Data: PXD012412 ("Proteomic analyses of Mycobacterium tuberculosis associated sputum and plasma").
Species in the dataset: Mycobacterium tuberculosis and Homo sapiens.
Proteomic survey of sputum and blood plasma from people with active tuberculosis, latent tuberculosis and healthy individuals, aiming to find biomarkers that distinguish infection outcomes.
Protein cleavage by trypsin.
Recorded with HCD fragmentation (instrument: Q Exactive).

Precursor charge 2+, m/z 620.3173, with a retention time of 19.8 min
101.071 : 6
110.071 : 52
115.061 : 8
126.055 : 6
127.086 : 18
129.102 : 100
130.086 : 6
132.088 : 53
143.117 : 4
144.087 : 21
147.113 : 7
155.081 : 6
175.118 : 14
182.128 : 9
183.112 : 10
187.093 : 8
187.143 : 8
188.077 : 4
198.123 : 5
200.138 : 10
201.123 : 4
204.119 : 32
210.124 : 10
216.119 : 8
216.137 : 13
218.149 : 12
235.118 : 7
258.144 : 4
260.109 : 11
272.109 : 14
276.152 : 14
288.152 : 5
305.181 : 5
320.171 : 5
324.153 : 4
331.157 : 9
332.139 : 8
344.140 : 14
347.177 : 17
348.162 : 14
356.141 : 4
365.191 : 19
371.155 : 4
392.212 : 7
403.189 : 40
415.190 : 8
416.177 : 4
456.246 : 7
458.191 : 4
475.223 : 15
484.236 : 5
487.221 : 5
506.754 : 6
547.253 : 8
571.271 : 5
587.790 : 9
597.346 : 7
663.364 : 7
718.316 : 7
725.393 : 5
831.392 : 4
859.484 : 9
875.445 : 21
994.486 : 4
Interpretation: QVHPDTGISSKA
Conf.: 99%
Chemical formula: C52H86N16O19 | Theoretical neutral mass: 1238.6255 Da | Mass error: -4.4 ppm | Matched intensity: 27% | Cleavages seen: 6 of 11 | Neutral mass: 1238.620 Da | Cleavage: one end was not made by the enzyme
Peak identities: a1 (101.071); H immonium (110.071); a2 (200.138); y2-NH3 (201.123); b2-H2O (210.124); y2 (218.149); int GIS (258.144); y3-NH3 (288.152); y3 (305.181); b3-NH3 (348.162); b3 (365.191); int PDTG (371.155); y4 (392.212); int PDTGI (484.236); y10²⁺ (506.754); int PDTGIS (571.271); y7 (663.364); b7-NH3 (718.316); b8-NH3 (831.392); y9 (875.445); y10-H2O (994.486)